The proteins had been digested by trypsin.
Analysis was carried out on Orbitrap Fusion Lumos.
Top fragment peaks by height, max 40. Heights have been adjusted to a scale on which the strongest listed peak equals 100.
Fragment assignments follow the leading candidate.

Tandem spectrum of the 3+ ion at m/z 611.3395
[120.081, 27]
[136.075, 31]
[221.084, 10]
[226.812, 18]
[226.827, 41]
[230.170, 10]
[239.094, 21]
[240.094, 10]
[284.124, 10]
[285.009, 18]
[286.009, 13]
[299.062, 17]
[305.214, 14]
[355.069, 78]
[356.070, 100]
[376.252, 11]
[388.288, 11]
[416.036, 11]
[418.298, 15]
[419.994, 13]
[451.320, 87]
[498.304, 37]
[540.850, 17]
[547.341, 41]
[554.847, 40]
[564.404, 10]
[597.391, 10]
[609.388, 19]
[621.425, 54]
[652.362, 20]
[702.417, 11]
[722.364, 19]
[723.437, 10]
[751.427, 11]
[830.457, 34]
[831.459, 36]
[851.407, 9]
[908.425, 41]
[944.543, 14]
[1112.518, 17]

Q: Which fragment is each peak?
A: 120.081 -> immonium F, 305.214 -> tag ion, 451.320 -> y1, 564.404 -> y2, 621.425 -> y3, 722.364 -> b4, 851.407 -> b5, 908.425 -> b6, 1112.518 -> b8

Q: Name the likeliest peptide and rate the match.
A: [+304.2071]-SSQDEGFGVGLK[+304.2071]
Conf.: 99%

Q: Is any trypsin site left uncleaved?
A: None.

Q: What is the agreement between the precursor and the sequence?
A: Taking 611.3397 as the calculated m/z, the error equals -0.3 ppm.